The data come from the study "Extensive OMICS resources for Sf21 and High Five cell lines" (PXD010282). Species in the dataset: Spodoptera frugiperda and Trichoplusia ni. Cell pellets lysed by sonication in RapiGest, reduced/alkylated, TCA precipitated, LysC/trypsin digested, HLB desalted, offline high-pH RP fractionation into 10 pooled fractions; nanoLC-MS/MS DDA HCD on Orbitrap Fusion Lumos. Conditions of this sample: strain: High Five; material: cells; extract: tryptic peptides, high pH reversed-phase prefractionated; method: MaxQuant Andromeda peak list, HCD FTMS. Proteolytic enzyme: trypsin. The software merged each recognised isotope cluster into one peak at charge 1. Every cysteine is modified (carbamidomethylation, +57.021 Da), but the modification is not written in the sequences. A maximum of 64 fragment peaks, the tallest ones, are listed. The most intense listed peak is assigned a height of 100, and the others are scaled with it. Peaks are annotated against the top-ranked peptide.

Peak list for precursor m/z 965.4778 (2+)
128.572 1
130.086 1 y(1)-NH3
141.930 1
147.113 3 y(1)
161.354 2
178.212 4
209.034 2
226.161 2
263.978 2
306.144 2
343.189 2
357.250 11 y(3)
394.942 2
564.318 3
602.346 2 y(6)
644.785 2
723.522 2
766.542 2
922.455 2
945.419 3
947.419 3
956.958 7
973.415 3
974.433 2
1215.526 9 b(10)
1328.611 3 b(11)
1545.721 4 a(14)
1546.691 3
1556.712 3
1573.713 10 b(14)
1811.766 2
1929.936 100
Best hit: NNRNESEELELTGSPLK
Conf.: 0.90
Formula: C79H132N24O32; Monoisotopic mass: 1928.9439 Da; Precursor error: -1.5 ppm; Share of listed intensity explained: 22%; Cleavages seen: 4 of 16; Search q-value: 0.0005; Protein: Protein zwilch (LOC113496621, A0A7E5VTM9); Organism: Trichoplusia ni; Precursor neutral mass: 1928.941 Da; Stretches of unproven order: N1-E10, T12-S14, P15-L16